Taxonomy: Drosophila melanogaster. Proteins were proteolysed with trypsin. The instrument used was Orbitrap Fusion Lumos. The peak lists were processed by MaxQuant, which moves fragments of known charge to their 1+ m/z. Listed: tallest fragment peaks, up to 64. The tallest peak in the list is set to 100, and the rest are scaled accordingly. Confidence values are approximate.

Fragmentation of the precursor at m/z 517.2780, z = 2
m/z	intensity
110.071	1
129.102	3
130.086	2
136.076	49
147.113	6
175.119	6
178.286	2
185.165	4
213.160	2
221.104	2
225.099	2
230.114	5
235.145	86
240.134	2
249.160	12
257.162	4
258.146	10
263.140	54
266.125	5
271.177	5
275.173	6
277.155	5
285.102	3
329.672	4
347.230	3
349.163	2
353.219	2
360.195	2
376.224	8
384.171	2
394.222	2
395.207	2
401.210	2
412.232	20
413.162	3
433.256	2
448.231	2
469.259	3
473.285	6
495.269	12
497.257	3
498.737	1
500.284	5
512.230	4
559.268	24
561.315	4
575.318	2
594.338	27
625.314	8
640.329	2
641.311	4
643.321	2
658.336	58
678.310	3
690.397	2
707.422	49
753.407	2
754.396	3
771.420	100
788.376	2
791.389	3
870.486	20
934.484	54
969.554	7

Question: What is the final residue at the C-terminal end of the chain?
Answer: Lysine (K)

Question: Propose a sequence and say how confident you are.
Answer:
1. VYIVM(ox)HQK (confidence 0.99)

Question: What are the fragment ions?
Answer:
m/z 110.071: Imm-H
m/z 129.102: y1-H2O
m/z 130.086: y1-NH3
m/z 136.076: Imm-Y
m/z 147.113: y1
m/z 185.165: IV-CO internal
m/z 213.160: IV internal
m/z 235.145: a2
m/z 249.160: YI-CO internal
m/z 257.162: y2-H2O
m/z 258.146: y2-NH3
m/z 263.140: b2
m/z 266.125: HQ internal
m/z 275.173: y2
m/z 277.155: YI internal
m/z 285.102: M(ox)H internal
m/z 329.672: y5 2+
m/z 360.195: IVM(ox) internal
m/z 376.224: b3
m/z 384.171: VM(ox)H internal
m/z 394.222: y3-H2O
m/z 395.207: y3-NH3
m/z 412.232: y3
m/z 413.162: M(ox)HQ internal
m/z 495.269: y4-CH4SO
m/z 497.257: IVM(ox)H internal
m/z 512.230: VM(ox)HQ internal
m/z 559.268: y4
m/z 594.338: y5-CH4SO
m/z 641.311: y5-NH3
m/z 658.336: y5
m/z 707.422: y6-CH4SO
m/z 754.396: y6-NH3
m/z 771.420: y6
m/z 870.486: y7-CH4SO
m/z 934.484: y7

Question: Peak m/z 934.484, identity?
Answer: The ion y7 gives the peak at m/z 934.484; it corresponds to the last 7 residues (YIVMHQK), charge 1+.

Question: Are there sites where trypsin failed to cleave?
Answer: Missed cleavages: none.

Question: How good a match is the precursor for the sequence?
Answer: We calculate m/z 517.2786, so the error is -1.2 ppm.